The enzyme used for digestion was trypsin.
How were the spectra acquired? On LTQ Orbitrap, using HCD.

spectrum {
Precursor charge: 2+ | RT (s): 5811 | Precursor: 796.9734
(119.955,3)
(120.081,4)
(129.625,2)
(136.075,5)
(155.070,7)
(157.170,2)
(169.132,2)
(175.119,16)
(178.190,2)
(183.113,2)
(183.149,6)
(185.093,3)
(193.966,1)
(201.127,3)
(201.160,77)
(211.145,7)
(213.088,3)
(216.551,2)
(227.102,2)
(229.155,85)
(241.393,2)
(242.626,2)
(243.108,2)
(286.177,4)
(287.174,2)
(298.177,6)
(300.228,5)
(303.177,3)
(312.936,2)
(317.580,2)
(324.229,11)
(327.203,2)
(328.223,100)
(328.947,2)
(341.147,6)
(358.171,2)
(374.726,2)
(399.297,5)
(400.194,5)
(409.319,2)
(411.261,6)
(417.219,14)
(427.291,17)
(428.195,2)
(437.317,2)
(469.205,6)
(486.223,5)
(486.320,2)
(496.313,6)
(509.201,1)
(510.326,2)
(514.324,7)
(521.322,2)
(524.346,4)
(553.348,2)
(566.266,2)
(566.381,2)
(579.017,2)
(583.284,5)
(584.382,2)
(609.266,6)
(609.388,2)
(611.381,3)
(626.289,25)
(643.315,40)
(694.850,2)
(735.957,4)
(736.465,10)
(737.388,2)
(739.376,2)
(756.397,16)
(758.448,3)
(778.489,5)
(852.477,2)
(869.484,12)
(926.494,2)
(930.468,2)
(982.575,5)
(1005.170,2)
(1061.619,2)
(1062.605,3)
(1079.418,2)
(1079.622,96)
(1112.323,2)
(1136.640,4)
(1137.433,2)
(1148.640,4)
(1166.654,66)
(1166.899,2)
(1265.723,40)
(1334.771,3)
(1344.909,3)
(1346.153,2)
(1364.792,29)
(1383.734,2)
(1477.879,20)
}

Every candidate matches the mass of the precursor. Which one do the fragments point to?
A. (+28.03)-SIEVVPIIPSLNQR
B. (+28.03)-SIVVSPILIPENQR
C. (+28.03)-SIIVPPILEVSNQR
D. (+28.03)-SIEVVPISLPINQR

B fits best. Totals of matched b and y ions: 6 for A, 17 for B, 6 for C and 6 for D.

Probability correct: 0.90
Ions assigned:
175.119	y1
185.093	internal-SP
201.160	a2
211.145	b2-H2O
227.102	internal-PE
229.155	b2
243.108	internal-NQ
286.177	internal-VVS
298.177	internal-SPI
300.228	a3
303.177	y2
324.229	internal-PIL
328.223	b3
341.147	internal-PEN
399.297	a4
400.194	y3-NH3
411.261	internal-SPIL
417.219	y3
427.291	b4
469.205	internal-PENQ
496.313	b5-H2O
514.324	b5
611.381	b6
626.289	y5-NH3
643.315	y5
739.376	y6-NH3
756.397	y6
869.484	y7
982.575	y8
1061.619	y9-H2O
1062.605	y9-NH3
1079.622	y9
1148.640	y10-H2O
1166.654	y10
1265.723	y11
1364.792	y12
1477.879	y13